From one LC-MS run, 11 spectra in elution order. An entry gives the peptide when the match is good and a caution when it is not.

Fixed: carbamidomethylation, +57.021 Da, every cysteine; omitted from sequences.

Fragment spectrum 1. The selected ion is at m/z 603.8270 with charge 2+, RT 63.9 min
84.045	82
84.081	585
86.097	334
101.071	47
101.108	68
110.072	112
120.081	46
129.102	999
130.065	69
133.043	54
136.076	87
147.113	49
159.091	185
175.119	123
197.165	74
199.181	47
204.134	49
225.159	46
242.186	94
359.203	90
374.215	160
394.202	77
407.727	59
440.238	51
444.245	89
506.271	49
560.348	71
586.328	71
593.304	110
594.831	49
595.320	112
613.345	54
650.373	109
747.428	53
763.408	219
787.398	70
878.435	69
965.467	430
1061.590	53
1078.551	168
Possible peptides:
1. KLSDGLSFPSR (medium)
Peak identities:
84.045	82	?
84.081	585	K-NH3 immonium
86.097	334	L/I immonium
101.071	47	?
101.108	68	a_1
110.072	112	?
120.081	46	F immonium
129.102	999	?
130.065	69	?
133.043	54	?
136.076	87	?
147.113	49	?
159.091	185	?
175.119	123	y_1
197.165	74	?
199.181	47	?
204.134	49	?
225.159	46	b_2-NH3
242.186	94	b_2
359.203	90	y_3
374.215	160	?
394.202	77	?
407.727	59	?
440.238	51	?
444.245	89	b_4
506.271	49	y_4
560.348	71	?
586.328	71	?
593.304	110	y_5
594.831	49	?
595.320	112	?
613.345	54	?
650.373	109	?
747.428	53	?
763.408	219	y_7
787.398	70	?
878.435	69	y_8
965.467	430	y_9
1061.590	53	?
1078.551	168	y_10

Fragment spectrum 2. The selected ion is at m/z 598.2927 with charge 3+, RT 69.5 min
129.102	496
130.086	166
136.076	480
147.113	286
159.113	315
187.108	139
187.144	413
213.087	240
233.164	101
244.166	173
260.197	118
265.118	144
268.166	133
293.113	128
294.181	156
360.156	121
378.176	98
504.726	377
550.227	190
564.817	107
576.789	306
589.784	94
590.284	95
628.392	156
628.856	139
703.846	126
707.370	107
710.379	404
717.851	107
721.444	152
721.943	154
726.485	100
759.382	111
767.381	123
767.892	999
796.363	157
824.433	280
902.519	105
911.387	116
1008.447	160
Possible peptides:
1. EEVNCEDKAIDEVIK as its M+2 isotope (low)
2. EEVN(+0.98)CEDKAIDEVIK as its M+1 isotope (very low)
The 1 Da shift has two readings: isotope or deamidation.
Peak identities (first sequence):
129.102	496	y_1-H2O
130.086	166	y_1-NH3
136.076	480	?
147.113	286	y_1
159.113	315	?
187.108	139	?
187.144	413	?
213.087	240	?
233.164	101	?
244.166	173	?
260.197	118	y_2
265.118	144	?
268.166	133	?
293.113	128	?
294.181	156	?
360.156	121	?
378.176	98	?
504.726	377	?
550.227	190	?
564.817	107	?
576.789	306	?
589.784	94	?
590.284	95	?
628.392	156	?
628.856	139	?
703.846	126	?
707.370	107	?
710.379	404	?
717.851	107	?
721.444	152	?
721.943	154	?
726.485	100	?
759.382	111	?
767.381	123	?
767.892	999	?
796.363	157	?
824.433	280	?
902.519	105	?
911.387	116	?
1008.447	160	?

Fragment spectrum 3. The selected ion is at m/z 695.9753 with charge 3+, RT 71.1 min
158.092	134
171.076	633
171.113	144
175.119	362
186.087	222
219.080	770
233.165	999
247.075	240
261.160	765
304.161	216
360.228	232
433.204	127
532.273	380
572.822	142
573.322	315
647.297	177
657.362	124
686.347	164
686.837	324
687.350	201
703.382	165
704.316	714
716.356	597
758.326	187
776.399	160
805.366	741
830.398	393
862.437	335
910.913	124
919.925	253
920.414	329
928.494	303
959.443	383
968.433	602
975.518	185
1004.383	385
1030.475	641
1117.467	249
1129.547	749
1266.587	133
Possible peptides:
1. DMSGQYHNALYTGDVEER as its M+1 isotope (high)
Peak identities:
158.092	134	y_1-NH3
171.076	633	?
171.113	144	?
175.119	362	y_1
186.087	222	?
219.080	770	a_2
233.165	999	?
247.075	240	b_2
261.160	765	?
304.161	216	y_2
360.228	232	?
433.204	127	y_3
532.273	380	y_4
572.822	142	?
573.322	315	?
647.297	177	y_5
657.362	124	?
686.347	164	?
686.837	324	?
687.350	201	?
703.382	165	?
704.316	714	y_6
716.356	597	?
758.326	187	?
776.399	160	?
805.366	741	y_7
830.398	393	?
862.437	335	?
910.913	124	y_16-H2O++
919.925	253	y_16++
920.414	329	?
928.494	303	?
959.443	383	?
968.433	602	y_8
975.518	185	?
1004.383	385	b_9
1030.475	641	?
1117.467	249	b_10
1129.547	749	?
1266.587	133	y_11

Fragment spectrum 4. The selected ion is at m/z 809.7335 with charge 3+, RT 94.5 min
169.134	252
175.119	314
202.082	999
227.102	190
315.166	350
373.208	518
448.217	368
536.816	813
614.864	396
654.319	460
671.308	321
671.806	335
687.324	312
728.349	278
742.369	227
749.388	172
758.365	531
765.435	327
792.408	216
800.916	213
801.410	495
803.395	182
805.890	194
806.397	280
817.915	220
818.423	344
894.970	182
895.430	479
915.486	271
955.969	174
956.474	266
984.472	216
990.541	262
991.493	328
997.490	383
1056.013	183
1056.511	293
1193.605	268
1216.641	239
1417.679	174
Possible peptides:
1. SNLEAFEHFGTLAIHAGQEPEK as its M+2 isotope (high)
Peak identities:
169.134	252	?
175.119	314	?
202.082	999	b_2
227.102	190	?
315.166	350	b_3
373.208	518	y_3
448.217	368	y_8++
536.816	813	?
614.864	396	?
654.319	460	?
671.308	321	?
671.806	335	?
687.324	312	y_6
728.349	278	?
742.369	227	?
749.388	172	y_14++
758.365	531	y_7
765.435	327	?
792.408	216	?
800.916	213	?
801.410	495	?
803.395	182	precursor-NH3+++
805.890	194	?
806.397	280	?
817.915	220	y_15++
818.423	344	y_15++ isotope
894.970	182	?
895.430	479	y_8
915.486	271	?
955.969	174	y_17++
956.474	266	y_17++ isotope
984.472	216	?
990.541	262	?
991.493	328	y_18++
997.490	383	?
1056.013	183	y_19++
1056.511	293	y_19++ isotope
1193.605	268	?
1216.641	239	?
1417.679	174	b_13

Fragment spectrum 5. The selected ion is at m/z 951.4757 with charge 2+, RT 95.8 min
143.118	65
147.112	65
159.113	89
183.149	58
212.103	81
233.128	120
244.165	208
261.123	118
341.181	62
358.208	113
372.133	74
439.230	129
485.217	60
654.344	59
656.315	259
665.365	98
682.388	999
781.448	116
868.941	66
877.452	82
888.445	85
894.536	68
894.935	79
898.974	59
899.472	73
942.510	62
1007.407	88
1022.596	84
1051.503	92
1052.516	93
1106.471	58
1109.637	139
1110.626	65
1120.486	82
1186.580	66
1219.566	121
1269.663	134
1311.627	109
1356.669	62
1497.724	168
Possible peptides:
1. LPNCFCSGALVPGGLNPK as its M+1 isotope (high)
Peak identities:
143.118	65	?
147.112	65	y_1
159.113	89	?
183.149	58	a_2
212.103	81	internal-PN
233.128	120	?
244.165	208	y_2
261.123	118	?
341.181	62	y_3-NH3
358.208	113	y_3
372.133	74	internal-PNC
439.230	129	internal-PGGLN
485.217	60	b_4
654.344	59	?
656.315	259	?
665.365	98	y_7-NH3
682.388	999	y_7
781.448	116	y_8
868.941	66	?
877.452	82	?
888.445	85	?
894.536	68	y_9
894.935	79	?
898.974	59	?
899.472	73	?
942.510	62	?
1007.407	88	b_9
1022.596	84	y_11
1051.503	92	?
1052.516	93	?
1106.471	58	?
1109.637	139	y_12
1110.626	65	?
1120.486	82	b_10
1186.580	66	?
1219.566	121	b_11
1269.663	134	y_13
1311.627	109	?
1356.669	62	?
1497.724	168	?

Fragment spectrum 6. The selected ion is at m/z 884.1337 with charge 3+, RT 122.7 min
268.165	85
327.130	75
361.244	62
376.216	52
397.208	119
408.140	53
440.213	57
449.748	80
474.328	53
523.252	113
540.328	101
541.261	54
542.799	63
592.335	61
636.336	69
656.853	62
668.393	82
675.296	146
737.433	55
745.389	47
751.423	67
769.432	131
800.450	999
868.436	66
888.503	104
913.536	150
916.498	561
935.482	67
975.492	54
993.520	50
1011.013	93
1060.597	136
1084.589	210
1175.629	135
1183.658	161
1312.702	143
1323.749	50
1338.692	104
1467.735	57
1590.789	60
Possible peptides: unknown

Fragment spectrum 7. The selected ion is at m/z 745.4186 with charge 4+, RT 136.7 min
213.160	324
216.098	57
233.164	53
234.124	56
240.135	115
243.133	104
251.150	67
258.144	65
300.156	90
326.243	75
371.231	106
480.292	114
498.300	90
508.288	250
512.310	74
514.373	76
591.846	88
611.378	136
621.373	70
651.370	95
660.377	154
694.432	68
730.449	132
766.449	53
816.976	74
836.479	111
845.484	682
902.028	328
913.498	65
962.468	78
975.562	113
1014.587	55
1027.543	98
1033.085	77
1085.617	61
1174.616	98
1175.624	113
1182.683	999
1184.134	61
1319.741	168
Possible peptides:
1. VILEGVSNTNFLGTVIHPAGNISELLLR as its M+2 isotope (fairly high)
Peak identities:
213.160	324	b_2
216.098	57	internal-NT
233.164	53	?
234.124	56	?
240.135	115	internal-GTV-H2O
243.133	104	internal-LE
251.150	67	internal-IH
258.144	65	internal-GTV
300.156	90	internal-LEG
326.243	75	b_3
371.231	106	internal-LGTV
480.292	114	?
498.300	90	?
508.288	250	?
512.310	74	b_5
514.373	76	y_4
591.846	88	y_11++
611.378	136	b_6
621.373	70	?
651.370	95	y_12-H2O++
660.377	154	y_12++
694.432	68	?
730.449	132	y_6
766.449	53	y_14++
816.976	74	y_15++
836.479	111	y_16-H2O++
845.484	682	y_16++
902.028	328	y_17++
913.498	65	b_9
962.468	78	?
975.562	113	y_18++
1014.587	55	y_9
1027.543	98	b_10
1033.085	77	?
1085.617	61	y_10
1174.616	98	b_11
1175.624	113	b_11 isotope
1182.683	999	y_11
1184.134	61	?
1319.741	168	y_12

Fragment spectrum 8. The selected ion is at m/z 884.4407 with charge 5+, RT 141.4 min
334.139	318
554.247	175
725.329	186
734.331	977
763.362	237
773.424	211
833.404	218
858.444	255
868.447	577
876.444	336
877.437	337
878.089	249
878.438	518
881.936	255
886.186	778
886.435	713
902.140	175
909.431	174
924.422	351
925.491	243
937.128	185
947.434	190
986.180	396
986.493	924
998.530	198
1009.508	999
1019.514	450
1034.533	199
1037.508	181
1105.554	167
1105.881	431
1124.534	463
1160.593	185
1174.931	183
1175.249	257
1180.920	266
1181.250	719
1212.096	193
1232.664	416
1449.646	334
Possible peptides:
1. STLQGFEIPEGTTVFANLWSLHHDPTVWKDPFTFNLDR as its M+2 isotope (low)
2. STLQGFEIPEGTTVFAN(+0.98)LWSLHHDPTVWKDPFTFNLDR as its M+1 isotope (very low)
The 1 Da shift has two readings: isotope or deamidation.
Peak identities (first sequence):
334.139	318	internal-GFE
554.247	175	?
725.329	186	?
734.331	977	?
763.362	237	b_7
773.424	211	?
833.404	218	?
858.444	255	b_8-H2O
868.447	577	y_14++
876.444	336	b_8
877.437	337	?
878.089	249	?
878.438	518	?
881.936	255	?
886.186	778	?
886.435	713	?
902.140	175	?
909.431	174	?
924.422	351	?
925.491	243	?
937.128	185	y_23+++
947.434	190	?
986.180	396	?
986.493	924	?
998.530	198	?
1009.508	999	y_8
1019.514	450	?
1034.533	199	?
1037.508	181	?
1105.554	167	y_28+++
1105.881	431	y_28+++ isotope
1124.534	463	y_9
1160.593	185	?
1174.931	183	?
1175.249	257	?
1180.920	266	y_30+++
1181.250	719	y_30+++ isotope
1212.096	193	?
1232.664	416	?
1449.646	334	?

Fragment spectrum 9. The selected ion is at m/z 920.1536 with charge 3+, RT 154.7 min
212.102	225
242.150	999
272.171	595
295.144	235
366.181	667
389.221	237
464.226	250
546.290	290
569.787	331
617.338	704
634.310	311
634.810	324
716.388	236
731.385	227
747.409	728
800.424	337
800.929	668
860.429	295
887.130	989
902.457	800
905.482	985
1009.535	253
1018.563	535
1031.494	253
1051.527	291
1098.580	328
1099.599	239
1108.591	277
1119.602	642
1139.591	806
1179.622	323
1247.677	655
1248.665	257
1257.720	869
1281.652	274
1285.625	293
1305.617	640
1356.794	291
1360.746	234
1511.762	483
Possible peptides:
1. (+27.99)-VPKQGPCFLTELIQTIFTEQRPK (very low)
2. VPK(+27.99)QGPCFLTELIQTIFTEQRPK (very low)
Same sequence; the site is what is uncertain.
Peak identities (first sequence):
212.102	225	?
242.150	999	?
272.171	595	?
295.144	235	?
366.181	667	?
389.221	237	?
464.226	250	?
546.290	290	?
569.787	331	b_10-H2O++
617.338	704	b_6-H2O
634.310	311	b_11-H2O++
634.810	324	b_11-NH3++
716.388	236	?
731.385	227	?
747.409	728	b_13-H2O++
800.424	337	?
800.929	668	?
860.429	295	?
887.130	989	?
902.457	800	?
905.482	985	y_7
1009.535	253	?
1018.563	535	y_8
1031.494	253	?
1051.527	291	b_18++
1098.580	328	?
1099.599	239	?
1108.591	277	?
1119.602	642	y_9
1139.591	806	y_19++
1179.622	323	?
1247.677	655	y_10
1248.665	257	?
1257.720	869	?
1281.652	274	?
1285.625	293	b_11
1305.617	640	?
1356.794	291	?
1360.746	234	y_11
1511.762	483	b_13

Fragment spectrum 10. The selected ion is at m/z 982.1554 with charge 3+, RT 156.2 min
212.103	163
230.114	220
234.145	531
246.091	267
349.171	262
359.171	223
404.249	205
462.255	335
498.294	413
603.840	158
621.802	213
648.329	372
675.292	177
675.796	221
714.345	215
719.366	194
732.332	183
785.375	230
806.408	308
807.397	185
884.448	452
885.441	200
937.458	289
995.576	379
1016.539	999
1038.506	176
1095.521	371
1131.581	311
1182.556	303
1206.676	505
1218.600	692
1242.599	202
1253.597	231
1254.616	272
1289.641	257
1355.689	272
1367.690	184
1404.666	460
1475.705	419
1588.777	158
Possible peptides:
1. GKADDVQAVTQELLADASDPLSAWLDSK as its M+1 isotope (high)
Peak identities:
212.103	163	internal-TQ-H2O
230.114	220	internal-TQ
234.145	531	y_2
246.091	267	?
349.171	262	y_3
359.171	223	?
404.249	205	?
462.255	335	y_4
498.294	413	?
603.840	158	?
621.802	213	b_12++
648.329	372	y_5
675.292	177	?
675.796	221	?
714.345	215	b_7
719.366	194	y_6
732.332	183	?
785.375	230	b_8
806.408	308	y_7
807.397	185	?
884.448	452	b_9
885.441	200	?
937.458	289	?
995.576	379	?
1016.539	999	y_9
1038.506	176	?
1095.521	371	?
1131.581	311	y_10
1182.556	303	?
1206.676	505	?
1218.600	692	y_11
1242.599	202	b_12
1253.597	231	?
1254.616	272	?
1289.641	257	y_12
1355.689	272	b_13
1367.690	184	?
1404.666	460	y_13
1475.705	419	y_14
1588.777	158	y_15

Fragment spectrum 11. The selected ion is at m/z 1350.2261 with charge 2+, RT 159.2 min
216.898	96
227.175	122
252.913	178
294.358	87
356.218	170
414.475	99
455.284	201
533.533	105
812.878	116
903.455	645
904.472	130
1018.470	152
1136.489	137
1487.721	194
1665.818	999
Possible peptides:
1. ILEVLGPTQLFNLLEDPDTNVVMK as its M+1 isotope (fairly high)
Peak identities:
216.898	96	?
227.175	122	b_2
252.913	178	?
294.358	87	?
356.218	170	b_3
414.475	99	?
455.284	201	b_4
533.533	105	?
812.878	116	?
903.455	645	y_8
904.472	130	?
1018.470	152	y_9
1136.489	137	?
1487.721	194	y_13
1665.818	999	?

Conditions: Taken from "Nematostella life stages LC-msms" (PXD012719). Organism(s): Nematostella vectensis. Digestion of the proteins employed trypsin. Mass spectrometer Q Exactive, fragmentation HCD.